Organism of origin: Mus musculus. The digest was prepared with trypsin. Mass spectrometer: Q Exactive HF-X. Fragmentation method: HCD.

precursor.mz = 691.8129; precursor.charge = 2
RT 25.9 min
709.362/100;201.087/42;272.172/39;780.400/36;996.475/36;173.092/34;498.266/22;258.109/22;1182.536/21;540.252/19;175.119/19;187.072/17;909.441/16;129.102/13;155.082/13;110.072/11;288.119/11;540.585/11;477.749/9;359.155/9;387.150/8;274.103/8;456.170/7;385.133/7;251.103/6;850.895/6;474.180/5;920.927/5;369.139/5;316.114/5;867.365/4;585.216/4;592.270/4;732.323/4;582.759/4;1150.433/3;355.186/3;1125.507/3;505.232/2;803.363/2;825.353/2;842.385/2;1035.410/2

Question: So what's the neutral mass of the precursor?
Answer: The neutral mass is 1381.611 Da, from (m/z − 1.00728) × 2.

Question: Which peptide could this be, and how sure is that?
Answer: AEGESEAPNPEPR
Assignment confidence: 99%

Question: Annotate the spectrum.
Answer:
a2+	173.092
y1+	175.119
int(EG)	187.072
b2+	201.087
b3+	258.109
y2+	272.172
int(GES)	274.103
int(SEA)	288.119
int(EGE)	316.114
y6++	355.186
a4+	359.155
b4-H2O+	369.139
b4+	387.150
b5-H2O+	456.170
b5+	474.180
y4+	498.266
b6-H2O+	585.216
y6+	709.362
y7+	780.400
y8+	909.441
y9+	996.475
y10+	1125.507
y11+	1182.536

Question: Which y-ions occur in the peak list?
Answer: y1, y2, y4, y6, y7, y8, y9, y10 and y11.